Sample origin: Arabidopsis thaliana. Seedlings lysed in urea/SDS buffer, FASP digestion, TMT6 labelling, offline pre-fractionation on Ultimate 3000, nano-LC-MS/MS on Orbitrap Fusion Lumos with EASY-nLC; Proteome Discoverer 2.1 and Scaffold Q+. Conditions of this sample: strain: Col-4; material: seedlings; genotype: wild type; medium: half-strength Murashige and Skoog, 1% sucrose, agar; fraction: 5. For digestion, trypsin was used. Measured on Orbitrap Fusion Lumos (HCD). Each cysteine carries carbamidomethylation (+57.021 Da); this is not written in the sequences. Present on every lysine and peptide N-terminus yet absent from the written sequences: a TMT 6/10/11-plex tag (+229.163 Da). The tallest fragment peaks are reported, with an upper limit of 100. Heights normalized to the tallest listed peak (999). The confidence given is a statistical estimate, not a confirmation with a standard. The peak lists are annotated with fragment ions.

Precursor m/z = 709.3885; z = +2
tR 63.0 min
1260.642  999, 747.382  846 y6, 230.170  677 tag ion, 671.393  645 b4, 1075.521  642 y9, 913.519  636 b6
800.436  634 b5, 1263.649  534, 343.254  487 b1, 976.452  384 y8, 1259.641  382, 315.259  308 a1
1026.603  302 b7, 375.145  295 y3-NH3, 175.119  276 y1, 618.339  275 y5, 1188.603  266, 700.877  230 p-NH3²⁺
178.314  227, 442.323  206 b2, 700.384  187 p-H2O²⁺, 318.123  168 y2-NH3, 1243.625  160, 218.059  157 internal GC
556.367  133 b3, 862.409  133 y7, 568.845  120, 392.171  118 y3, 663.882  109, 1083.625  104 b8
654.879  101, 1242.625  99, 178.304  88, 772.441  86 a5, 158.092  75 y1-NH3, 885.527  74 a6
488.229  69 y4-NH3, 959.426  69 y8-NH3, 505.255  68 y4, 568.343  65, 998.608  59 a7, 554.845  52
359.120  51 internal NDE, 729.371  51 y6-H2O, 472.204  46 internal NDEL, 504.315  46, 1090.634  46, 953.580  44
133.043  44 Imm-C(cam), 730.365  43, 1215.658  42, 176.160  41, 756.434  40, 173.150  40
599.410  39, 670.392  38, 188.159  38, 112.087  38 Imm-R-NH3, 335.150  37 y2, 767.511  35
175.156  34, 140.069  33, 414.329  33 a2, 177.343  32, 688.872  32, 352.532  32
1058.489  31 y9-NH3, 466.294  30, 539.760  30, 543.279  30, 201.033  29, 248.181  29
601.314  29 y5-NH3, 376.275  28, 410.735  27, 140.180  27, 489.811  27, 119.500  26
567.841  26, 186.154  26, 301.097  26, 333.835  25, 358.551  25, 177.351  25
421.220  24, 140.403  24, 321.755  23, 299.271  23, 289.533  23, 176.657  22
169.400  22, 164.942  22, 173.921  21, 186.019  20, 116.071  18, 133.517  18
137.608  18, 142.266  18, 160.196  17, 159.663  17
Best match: LVNDELIGCR [confident]
Elemental formula: C57[13C]4H105N16[15N]O19S; Precursor error: +1.9 ppm; Matched intensity: 65%; Neutral mass: 1416.762 Da